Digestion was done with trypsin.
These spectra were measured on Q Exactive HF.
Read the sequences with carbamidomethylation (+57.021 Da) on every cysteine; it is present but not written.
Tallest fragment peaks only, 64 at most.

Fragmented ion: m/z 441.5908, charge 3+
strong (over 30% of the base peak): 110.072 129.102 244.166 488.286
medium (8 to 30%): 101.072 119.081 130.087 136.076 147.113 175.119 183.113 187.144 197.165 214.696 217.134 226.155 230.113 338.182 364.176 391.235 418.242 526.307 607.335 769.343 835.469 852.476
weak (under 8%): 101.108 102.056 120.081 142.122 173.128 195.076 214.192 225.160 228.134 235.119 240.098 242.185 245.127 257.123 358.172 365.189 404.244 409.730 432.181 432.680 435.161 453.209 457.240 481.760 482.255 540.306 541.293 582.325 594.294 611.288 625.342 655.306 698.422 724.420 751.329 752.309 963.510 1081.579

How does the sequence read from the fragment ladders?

Neutral mass 1321.751 Da (precursor m/z 441.5908, 3+).

y ladder (C-terminus first), start = water + proton (19.018):
y1 147.113: +128.095 = K
y2 244.166: +97.053 = P
y3 391.235: +147.069 = F
y4 488.286: +97.051 = P
y5 625.342: +137.056 = H
y6 724.420: +99.078 = V
y7 852.476: +128.056 = Q
y9 1081.579: +229.103 = a mass that would fit Q + T
Delta mass, final y ion to intact peptide (MH+): 241.18 = a mass that would fit K + L/I

From the N-terminus, the b series, with one proton (1.007) as its origin:
b2 242.185: +241.178 = a mass that would fit K + L/I
b 698.422: +456.237 = a gap, not read here
b 835.469: +137.047 = H

Partial sequence: <gap 241.178><gap 229.103>QVHPFPK.

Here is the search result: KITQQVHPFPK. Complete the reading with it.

241.178 Da is KI, whose residues add up to 241.179.
229.103 Da is TQ, whose residues add up to 229.106.
Whole peptide: calculated 1321.751 Da, measured 1321.751.

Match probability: 99%
Fragment assignments: {"147.113": "y1+", "244.166": "y2+", "391.235": "y3+", "488.286": "y4+", "625.342": "y5+", "724.420": "y6+", "852.476": "y7+", "1081.579": "y9+", "541.293": "y9++", "242.185": "b2+", "698.422": "b6+", "835.469": "b7+", "418.242": "b7++", "540.306": "b9++", "129.102": "y1-H2O+", "130.087": "y1-NH3+", "226.155": "y2-H2O+", "963.510": "y8-NH3+", "482.255": "y8-NH3++", "225.160": "b2-NH3+", "582.325": "b5-NH3+", "409.730": "b7-NH3++", "101.108": "a1+", "214.192": "a2+", "217.134": "int(PF-CO)", "228.134": "int(QV)", "230.113": "int(TQ)", "235.119": "int(HP)", "245.127": "int(PF)", "257.123": "int(QQ)", "358.172": "int(TQQ)", "457.240": "int(TQQV)", "101.072": "immonium Q", "110.072": "immonium H", "120.081": "immonium F"}